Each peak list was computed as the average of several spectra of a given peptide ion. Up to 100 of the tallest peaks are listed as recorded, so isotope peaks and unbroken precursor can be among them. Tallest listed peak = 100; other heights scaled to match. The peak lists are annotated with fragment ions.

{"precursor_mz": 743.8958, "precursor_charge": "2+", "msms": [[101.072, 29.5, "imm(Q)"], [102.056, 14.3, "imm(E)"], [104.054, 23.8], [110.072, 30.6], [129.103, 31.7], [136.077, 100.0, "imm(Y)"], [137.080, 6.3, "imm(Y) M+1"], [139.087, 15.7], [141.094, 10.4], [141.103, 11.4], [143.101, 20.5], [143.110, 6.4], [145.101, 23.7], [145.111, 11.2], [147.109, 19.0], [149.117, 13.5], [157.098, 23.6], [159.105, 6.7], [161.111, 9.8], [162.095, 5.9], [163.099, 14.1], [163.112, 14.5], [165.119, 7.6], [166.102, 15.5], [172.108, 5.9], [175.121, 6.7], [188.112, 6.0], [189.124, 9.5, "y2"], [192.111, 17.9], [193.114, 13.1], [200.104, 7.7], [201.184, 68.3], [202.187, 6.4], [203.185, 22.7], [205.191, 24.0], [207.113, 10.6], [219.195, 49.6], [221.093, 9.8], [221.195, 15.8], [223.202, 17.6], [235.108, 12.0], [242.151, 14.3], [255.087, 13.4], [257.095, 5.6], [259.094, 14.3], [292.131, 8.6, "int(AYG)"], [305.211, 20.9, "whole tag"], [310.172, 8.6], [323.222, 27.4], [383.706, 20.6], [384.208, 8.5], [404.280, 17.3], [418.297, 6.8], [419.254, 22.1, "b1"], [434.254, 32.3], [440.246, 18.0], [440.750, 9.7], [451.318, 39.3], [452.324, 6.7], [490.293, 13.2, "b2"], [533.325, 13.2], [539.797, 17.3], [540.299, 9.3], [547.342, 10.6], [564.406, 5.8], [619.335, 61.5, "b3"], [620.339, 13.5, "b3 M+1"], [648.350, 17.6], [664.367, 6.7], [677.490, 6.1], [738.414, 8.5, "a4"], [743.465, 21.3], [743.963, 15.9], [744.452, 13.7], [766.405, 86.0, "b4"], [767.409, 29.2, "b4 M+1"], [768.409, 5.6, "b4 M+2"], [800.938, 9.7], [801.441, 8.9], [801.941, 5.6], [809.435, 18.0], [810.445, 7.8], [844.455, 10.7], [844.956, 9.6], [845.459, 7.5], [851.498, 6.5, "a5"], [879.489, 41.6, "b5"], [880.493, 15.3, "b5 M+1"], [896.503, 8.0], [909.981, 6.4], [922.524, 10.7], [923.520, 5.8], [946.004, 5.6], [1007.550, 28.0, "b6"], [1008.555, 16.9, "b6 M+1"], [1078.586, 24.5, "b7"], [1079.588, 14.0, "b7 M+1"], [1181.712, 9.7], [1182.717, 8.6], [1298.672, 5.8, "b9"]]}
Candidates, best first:
1) [+304.2054]-NAEFLQAYGVA (99%)
Modified residues: an iTRAQ 8-plex tag on the N-terminus; Chemical formula: C61[13C]7H103N16[15N]O20; Calculated monoisotopic mass: 1485.7770 Da; Intensity explained: 34%; Backbone bonds with an ion: 8 of 10; From protein: Thiol peroxidase (tpx, P0A862); Residues: 111-121; Protein's organism: Escherichia coli

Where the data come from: The sample was taken from Escherichia coli. Fragmented using HCD.